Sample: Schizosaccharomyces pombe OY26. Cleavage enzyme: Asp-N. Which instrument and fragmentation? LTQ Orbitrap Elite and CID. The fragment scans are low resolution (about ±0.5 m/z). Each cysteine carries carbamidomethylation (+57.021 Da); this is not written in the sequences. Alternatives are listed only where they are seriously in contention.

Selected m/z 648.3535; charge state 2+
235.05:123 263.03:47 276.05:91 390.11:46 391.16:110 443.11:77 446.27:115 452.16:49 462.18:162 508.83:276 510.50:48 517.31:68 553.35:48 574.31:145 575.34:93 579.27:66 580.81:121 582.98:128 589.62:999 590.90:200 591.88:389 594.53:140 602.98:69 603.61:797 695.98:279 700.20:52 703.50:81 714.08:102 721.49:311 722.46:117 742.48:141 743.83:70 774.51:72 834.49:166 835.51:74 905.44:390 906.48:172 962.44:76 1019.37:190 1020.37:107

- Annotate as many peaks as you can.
  - 446.27: y4+
- 574.31: y5+ +K
- 721.49: y6+ +F
- 834.49: y7+ +L
- 905.44: y8+ +A
- 517.31: y9++ +Q
- 590.90: y10++ +F
- 263.03: b2+ +DF
- 391.16: b3+ +Q
- 462.18: b4+ +A
- 582.98: b10++
- 703.50: y6-H2O+
- 235.05: a2+
- 722.46: y6+ iso1
- 835.51: y7+ iso1
- 906.48: y8+ iso1

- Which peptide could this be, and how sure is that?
  DFQALFKKGEL (secure)

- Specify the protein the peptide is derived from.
  Glutaredoxin-1 (grx1, O36032), residues 84 to 94.

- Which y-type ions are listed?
  y4, y5, y6, y7, y8, y9 and y10.

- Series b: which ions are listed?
  b2, b3, b4 and b10.